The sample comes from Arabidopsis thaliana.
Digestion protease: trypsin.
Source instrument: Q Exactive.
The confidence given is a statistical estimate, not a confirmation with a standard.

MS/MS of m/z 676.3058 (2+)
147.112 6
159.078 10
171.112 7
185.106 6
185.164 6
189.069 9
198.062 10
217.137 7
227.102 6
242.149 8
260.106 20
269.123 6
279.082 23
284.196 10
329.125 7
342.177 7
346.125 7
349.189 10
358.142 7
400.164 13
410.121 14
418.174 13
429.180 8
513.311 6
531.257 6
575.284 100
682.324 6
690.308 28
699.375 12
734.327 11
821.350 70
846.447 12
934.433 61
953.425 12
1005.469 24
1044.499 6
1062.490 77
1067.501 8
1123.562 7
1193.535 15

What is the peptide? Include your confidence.
SAMGALMDPEMAK
Conf.: secure

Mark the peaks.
{"575.284": "y5", "1062.490": "y10", "821.350": "y7", "934.433": "y8", "690.308": "y6", "1005.469": "y9", "260.106": "int AMG", "1193.535": "y11", "418.174": "b5", "400.164": "b5-H2O", "349.189": "y3", "159.078": "b2", "189.069": "int MG", "242.149": "int GAL", "429.180": "int PEMA", "329.125": "b4-H2O", "358.142": "int PEM", "147.112": "y1", "531.257": "b6", "227.102": "int PE"}

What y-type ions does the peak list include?
y1, y3, y5, y6, y7, y8, y9, y10 and y11.

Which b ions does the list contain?
b2, b5 and b6.